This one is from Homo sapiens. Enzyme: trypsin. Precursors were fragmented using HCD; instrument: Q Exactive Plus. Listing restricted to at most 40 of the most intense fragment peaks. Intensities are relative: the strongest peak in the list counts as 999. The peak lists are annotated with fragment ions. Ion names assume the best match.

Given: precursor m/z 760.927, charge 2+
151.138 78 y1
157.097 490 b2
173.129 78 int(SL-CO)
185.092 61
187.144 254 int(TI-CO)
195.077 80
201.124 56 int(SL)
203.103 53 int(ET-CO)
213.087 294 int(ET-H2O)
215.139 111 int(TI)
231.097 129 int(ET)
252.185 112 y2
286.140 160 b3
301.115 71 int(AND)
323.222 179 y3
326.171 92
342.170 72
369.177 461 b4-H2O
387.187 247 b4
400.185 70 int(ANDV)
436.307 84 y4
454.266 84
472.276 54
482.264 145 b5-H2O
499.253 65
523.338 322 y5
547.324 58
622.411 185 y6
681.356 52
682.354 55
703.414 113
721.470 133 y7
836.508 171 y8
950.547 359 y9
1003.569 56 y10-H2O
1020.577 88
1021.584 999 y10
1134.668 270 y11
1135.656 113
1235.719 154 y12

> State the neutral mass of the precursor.
Mass (neutral) 1519.839 Da, computed as (m/z − 1.00728) × 2.

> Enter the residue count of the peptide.
It has 15 residues.

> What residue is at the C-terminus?
Lysine, written K.

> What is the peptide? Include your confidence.
GVETIANDVVSLATK[Label:2H(4)], probability 0.99